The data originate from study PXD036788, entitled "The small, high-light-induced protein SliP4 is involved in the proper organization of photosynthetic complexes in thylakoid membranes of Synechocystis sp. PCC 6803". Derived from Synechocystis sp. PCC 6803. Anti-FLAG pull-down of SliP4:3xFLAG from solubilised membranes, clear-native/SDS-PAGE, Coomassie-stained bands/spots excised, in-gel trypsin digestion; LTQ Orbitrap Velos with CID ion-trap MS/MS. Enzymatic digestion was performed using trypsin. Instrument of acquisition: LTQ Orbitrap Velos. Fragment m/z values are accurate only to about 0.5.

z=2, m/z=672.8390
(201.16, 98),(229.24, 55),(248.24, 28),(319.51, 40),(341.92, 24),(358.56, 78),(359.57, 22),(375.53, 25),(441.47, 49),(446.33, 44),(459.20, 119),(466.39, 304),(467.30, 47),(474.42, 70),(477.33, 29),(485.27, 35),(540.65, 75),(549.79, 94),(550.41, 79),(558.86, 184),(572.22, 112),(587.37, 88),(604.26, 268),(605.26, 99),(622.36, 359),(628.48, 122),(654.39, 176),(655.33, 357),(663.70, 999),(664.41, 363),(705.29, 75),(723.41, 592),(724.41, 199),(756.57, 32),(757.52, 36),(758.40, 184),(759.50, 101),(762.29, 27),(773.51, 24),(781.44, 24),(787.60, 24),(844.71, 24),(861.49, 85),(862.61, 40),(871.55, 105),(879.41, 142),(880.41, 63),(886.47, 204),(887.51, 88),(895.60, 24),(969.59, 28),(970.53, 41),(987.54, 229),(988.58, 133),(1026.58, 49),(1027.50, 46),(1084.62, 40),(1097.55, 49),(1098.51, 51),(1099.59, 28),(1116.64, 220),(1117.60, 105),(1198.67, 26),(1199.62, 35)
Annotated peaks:
248.24  y2 +TK
466.39  y4 +FA
622.36  y6 +GV
723.41  y7 +T
886.47  y8 +Y
987.54  y9 +T
1116.64  y10 +E
558.86  y10++
229.24  b2 +DI
459.20  b4 +ET
879.41  b8
1026.58  b9 +F
1097.55  b10 +A
1198.67  b11 +T
969.59  y9-H2O
970.53  y9-NH3
1098.51  y10-H2O
549.79  y10-H2O++
604.26  b5-H2O
705.29  b6-H2O
762.29  b7-H2O
861.49  b8-H2O
201.16  a2
663.70  precursor-H2O++
467.30  y4 iso1
605.26  b5-H2O iso1
724.41  y7 iso1
862.61  b8-H2O iso1
880.41  b8 iso1
887.51  y8 iso1
988.58  y9 iso1
1117.60  y10 iso1
ID: DIETYTGVFATK
Estimated confidence: secure, 99%
Modified residues: none
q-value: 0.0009
Protein: Dihydrolipoyl dehydrogenase (lpdA, P72740)
Taxon: Synechocystis sp.
Precursor neutral mass: 1343.663 Da